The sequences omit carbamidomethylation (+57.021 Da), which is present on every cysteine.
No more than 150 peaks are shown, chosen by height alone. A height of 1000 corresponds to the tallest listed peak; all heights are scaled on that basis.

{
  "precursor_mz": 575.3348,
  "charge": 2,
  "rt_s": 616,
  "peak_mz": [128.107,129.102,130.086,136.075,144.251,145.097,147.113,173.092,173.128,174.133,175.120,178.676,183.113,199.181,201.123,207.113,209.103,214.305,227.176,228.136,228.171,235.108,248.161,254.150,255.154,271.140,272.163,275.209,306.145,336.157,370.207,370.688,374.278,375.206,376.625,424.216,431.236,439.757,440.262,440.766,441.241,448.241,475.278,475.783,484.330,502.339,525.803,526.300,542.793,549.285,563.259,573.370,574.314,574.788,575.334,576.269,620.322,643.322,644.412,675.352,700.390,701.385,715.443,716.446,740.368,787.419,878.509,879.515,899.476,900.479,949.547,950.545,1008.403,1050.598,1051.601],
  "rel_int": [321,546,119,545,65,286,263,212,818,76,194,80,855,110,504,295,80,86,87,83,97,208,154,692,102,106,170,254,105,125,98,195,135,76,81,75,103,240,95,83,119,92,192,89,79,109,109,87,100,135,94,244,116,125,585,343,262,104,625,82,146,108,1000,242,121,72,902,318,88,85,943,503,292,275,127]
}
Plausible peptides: {"VTAYAAAQVKK": 0.99}
Mods: none; Elemental formula: C52H88N14O15; Matched intensity: 76%; Residues whose order the peaks leave open: none
Identified fragments: y1-18 = 129.10; y1-17 = 130.09; imm. Y = 136.08; internal-TA-28 = 145.10; y1 = 147.11; internal-TA = 173.09; a2 = 173.13; a2+i = 174.13; b2-18 = 183.11; b2 = 201.12; internal-AY-28 = 207.11; internal-QV = 228.14; internal-VK = 228.17; internal-AY = 235.11; b3-18 = 254.15; b3-18+i = 255.15; internal-AAQ = 271.14; b3 = 272.16; y2 = 275.21; internal-AYA = 306.15; internal-TAY = 336.16; internal-AAQV = 370.21; y3 = 374.28; y8^2 = 439.76; y8^2+i = 440.26; y8^2+2i = 440.77; y9^2 = 475.28; y9^2+i = 475.78; y4 = 502.34; y10^2 = 525.80; y10^2+i = 526.30; y5 = 573.37; p^2 = 575.33; y6 = 644.41; y7 = 715.44; y7+i = 716.45; y8 = 878.51; y8+i = 879.52; y9 = 949.55; y9+i = 950.55; y10 = 1050.60; y10+i = 1051.60

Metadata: The digesting enzyme was trypsin. Data were collected on Q Exactive HF.